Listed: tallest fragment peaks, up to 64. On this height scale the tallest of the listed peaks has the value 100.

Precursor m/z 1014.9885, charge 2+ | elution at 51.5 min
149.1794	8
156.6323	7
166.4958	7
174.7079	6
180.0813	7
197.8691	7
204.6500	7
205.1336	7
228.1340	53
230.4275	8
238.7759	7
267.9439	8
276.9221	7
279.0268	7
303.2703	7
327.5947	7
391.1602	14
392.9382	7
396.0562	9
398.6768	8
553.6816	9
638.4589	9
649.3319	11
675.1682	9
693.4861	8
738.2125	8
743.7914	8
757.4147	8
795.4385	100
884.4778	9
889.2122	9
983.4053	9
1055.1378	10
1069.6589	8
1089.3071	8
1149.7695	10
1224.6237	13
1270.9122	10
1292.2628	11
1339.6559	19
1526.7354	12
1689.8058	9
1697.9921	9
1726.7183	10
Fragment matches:
y(7) 795.4385
y(12) 1224.6237
y(13) +D 1339.6559
b(2) +IN 228.1340
int(NFE) 391.1602
int(PGAFYI) 649.3319
Proposed sequence: INFEWDDGSGIPGAFYIK
P(correct): 60%
Lower-ranked matches: none found

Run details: This one is from Glycine max. Sample conditions: material: seed (soy ingredient); extract: Tris-HCl urea DTT PVPP buffer, tryptic digest. enzyme=trypsin. MS2 spectra: HCD, acquired on Q Exactive.